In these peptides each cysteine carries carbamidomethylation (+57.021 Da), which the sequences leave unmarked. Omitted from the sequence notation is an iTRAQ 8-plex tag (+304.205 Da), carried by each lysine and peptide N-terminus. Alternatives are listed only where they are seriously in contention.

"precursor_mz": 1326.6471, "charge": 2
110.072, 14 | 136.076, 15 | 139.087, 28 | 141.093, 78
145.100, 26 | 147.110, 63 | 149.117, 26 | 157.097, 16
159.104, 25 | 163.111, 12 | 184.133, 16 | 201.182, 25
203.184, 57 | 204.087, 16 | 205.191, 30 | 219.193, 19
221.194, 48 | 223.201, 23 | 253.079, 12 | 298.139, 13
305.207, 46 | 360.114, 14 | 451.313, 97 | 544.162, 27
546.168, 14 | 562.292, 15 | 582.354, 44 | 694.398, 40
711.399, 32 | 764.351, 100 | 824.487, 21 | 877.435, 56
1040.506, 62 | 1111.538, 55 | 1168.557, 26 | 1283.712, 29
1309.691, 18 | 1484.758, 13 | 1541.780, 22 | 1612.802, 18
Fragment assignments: 451.313 = y1 | 582.354 = y2 | 711.399 = y3 | 824.487 = y4 | 1484.758 = y10 | 1541.780 = y11 | 1612.802 = y12 | 562.292 = b2 | 764.351 = b4 | 877.435 = b5 | 1040.506 = b6 | 1111.538 = b7 | 1168.557 = b8 | 298.139 = PEA internal | 136.076 = imm Y
Candidate sequences: {"PCSDIYAGPEAFSEIEMK": 0.90}
Calculated mass: 2651.3072 Da; Cleavages seen: 10 of 17; Order not shown by the fragments: P1-C2, S3-D4, P9-E14

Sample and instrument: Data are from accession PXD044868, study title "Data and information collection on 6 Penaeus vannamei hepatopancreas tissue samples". Sampled organism(s): Penaeus vannamei. Enzyme used for proteolysis: trypsin. The spectra were recorded on Q Exactive HF.